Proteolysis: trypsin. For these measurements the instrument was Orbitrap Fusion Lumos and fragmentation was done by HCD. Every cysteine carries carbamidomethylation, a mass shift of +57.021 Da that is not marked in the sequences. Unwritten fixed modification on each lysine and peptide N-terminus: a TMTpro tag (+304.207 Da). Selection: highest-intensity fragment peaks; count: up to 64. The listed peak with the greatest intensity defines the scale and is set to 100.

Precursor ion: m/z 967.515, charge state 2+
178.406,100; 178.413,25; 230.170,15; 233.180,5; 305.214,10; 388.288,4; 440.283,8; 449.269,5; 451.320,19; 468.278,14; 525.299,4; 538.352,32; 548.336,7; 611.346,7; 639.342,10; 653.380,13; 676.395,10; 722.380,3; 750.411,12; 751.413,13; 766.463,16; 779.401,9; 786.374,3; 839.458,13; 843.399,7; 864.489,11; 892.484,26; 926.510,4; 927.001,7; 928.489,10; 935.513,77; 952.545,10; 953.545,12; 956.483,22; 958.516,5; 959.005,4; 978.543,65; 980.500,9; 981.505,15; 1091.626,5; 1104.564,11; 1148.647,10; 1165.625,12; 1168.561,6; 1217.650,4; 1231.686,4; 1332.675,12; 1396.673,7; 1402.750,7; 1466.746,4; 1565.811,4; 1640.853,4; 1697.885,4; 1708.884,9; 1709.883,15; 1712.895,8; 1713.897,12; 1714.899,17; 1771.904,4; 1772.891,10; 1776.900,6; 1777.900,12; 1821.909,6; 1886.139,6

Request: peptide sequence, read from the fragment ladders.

The precursor's neutral mass is 1933.015 Da, given m/z 967.515 and charge 2+.

Series: y; read from: C-terminus; start: water plus a proton (19.018):
y1 451.320: +432.302 = K(+304.21)
y2 538.352: +87.032 = S
y3 653.380: +115.028 = D
y4 766.463: +113.083 = L/I
y6 978.543: +212.080 = a mass that would fit D + P
y7 1091.626: +113.083 = L/I
y8 1148.647: +57.021 = G
y ion 1466.746: +318.099 = an unresolved gap
From the last y ion up to MH+: 467.28 = Y with the terminal +304.21

b ladder, starting at 1.007 for a proton, read from the N-terminus:
b1 468.278: +467.271 = Y with the terminal +304.21
b2 525.299: +57.021 = G
b3 639.342: +114.043 = N
b4 786.374: +147.032 = M(+15.99)
b5 843.399: +57.025 = G
b6 956.483: +113.084 = L/I
b8 1168.561: +212.078 = a mass that would fit D + P
b10 1396.673: +228.112 = a mass that would fit D + L/I, or E + V, or M + P
MH+ - H2O - last b ion: 519.34 = a mass that would fit K(+304.21) + S

Putting the steps together: YGNM[+15.9949]GL<212.078>LDSK. This is not a full sequence. I and L are not distinguished.

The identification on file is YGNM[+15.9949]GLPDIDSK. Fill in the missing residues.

The gap of 212.078 is PD, calculated 212.080.
Its calculated mass is 1933.011 Da, and the precursor gives 1933.015.

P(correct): 99%
Annotated peaks: 451.32: y1, 538.35: y2, 653.38: y3, 766.46: y4, 978.54: y6, 1091.63: y7, 1148.65: y8, 1466.75: y11, 468.28: b1, 525.30: b2, 639.34: b3, 786.37: b4, 843.40: b5, 956.48: b6, 1168.56: b8, 1396.67: b10, 1231.69: y9-CH4SO, 1402.75: y11-CH4SO, 722.38: b4-CH4SO, 779.40: b5-CH4SO, 892.48: b6-CH4SO, 1104.56: b8-CH4SO, 1217.65: b9-CH4SO, 1332.68: b10-CH4SO, 440.28: a1, 611.35: a3, 928.49: a6, 935.51: precursor-CH4SO^2+, 958.52: precursor-H2O^2+, 959.01: precursor-NH3^2+, 305.21: cleaved tag